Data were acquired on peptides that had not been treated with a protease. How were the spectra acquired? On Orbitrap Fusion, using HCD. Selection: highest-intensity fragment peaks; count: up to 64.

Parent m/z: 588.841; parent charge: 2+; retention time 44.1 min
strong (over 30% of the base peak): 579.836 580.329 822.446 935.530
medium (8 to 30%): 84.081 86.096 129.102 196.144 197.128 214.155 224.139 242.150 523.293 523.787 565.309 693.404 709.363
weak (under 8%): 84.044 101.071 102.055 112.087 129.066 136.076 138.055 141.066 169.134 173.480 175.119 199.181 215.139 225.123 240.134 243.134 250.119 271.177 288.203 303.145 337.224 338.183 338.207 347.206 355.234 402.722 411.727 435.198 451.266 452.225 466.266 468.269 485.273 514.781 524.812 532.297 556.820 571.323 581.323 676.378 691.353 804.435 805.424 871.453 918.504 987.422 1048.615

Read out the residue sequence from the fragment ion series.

The precursor sits at m/z 588.841 with charge 2+, so the neutral mass is 1175.667 Da.

y series read C-terminus first; origin at water plus a proton (19.018):
y2 288.203: +269.185 = a gap that fits L/I + R (order open)
y3 451.266: +163.063 = Y
y4 565.309: +114.043 = N
y5 693.404: +128.095 = K
y6 822.446: +129.042 = E
y7 935.530: +113.084 = L/I
y8 1048.615: +113.085 = L/I
Remaining mass between the last y ion and MH+: 128.06 = Q

The b ladder begins at 1.007 (a proton) and is read from the N-terminus:
b2 242.150: +241.143 = a gap that fits L/I + Q (order open)
b3 355.234: +113.084 = L/I

Partial sequence: QLLEKNY<269.185>. Each L may be isoleucine.

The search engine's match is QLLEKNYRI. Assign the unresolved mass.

269.185 Da is RI, whose residues add up to 269.185.
Total: 1175.666 Da calculated, 1175.667 Da from the precursor.

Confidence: very high, 99%
Peak identities: 288.203: y2; 451.266: y3; 565.309: y4; 693.404: y5; 347.206: y5^2; 822.446: y6; 411.727: y6^2; 935.530: y7; 468.269: y7^2; 1048.615: y8; 524.812: y8^2; 242.150: b2; 355.234: b3; 523.293: b8^2; 271.177: y2-NH3; 676.378: y5-NH3; 804.435: y6-H2O; 805.424: y6-NH3; 402.722: y6-H2O^2; 918.504: y7-NH3; 224.139: b2-H2O; 225.123: b2-NH3; 337.224: b3-H2O; 338.207: b3-NH3; 466.266: b4-H2O; 514.781: b8-NH3^2; 101.071: a1; 214.155: a2; 579.836: p-H2O^2; 580.329: p-NH3^2; 215.139: internal LE-CO; 243.134: internal LE; 485.273: internal LEKN; 84.044: immonium E-H2O; 84.081: immonium K-NH3; 86.096: immonium L/I; 102.055: immonium E; 112.087: immonium R-NH3; 136.076: immonium Y